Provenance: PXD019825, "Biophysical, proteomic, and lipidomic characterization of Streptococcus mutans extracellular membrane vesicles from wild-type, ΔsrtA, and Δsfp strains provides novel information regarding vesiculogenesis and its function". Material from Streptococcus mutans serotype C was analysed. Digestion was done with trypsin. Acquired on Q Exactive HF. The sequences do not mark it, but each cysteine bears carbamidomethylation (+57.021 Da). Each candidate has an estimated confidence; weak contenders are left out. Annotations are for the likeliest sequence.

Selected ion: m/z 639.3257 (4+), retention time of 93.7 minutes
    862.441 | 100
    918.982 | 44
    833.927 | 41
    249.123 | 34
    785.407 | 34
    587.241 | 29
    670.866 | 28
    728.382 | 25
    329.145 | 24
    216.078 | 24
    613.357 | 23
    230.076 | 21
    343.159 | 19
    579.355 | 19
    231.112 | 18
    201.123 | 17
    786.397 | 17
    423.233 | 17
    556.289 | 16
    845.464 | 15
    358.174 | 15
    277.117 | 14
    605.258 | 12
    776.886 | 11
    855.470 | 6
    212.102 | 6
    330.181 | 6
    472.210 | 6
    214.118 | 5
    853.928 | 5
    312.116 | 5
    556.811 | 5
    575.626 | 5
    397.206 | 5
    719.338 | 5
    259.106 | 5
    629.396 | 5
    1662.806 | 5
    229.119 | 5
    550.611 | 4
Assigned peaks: y4 (579.355), y6 +FE (855.470), y8(2+) +TR (556.811), y9(2+) +I (613.357), y10(2+) +D (670.866), y11(2+) +D (728.382), y12(2+) +N (785.407), y13(2+) +P (833.927), y13(3+) (556.289), y14(2+) +G (862.441), y15(2+) +L (918.982), b2 +EF (277.117), b5 +VND (605.258), y12-17(2+) (776.886), y14-17(2+) (853.928), b2-18 (259.106), b3-18 (358.174), b4-18 (472.210), b5-18 (587.241), a2 (249.123), int. DI-28 (201.123), int. PN (212.102), int. VN (214.118), int. DI (229.119), int. ND (230.076), int. VND (329.145), int. NDI (343.159)
Assignment: EFVNDILGPNDDITRFEYIKR [90%]
Molecular formula: C115H176N30O36
Matched intensity: 81%
Backbone bonds with an ion: 12 of 20
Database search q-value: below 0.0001
Protein match: L-threonine dehydratase (ilvA, A0AAX1K1M0)
Position in protein: 348-368
Measured neutral mass: 2553.274 Da
Order not fixed by the main ion series: E1-F2, V3-D5, T14-R15, F16-E17, Y18-R21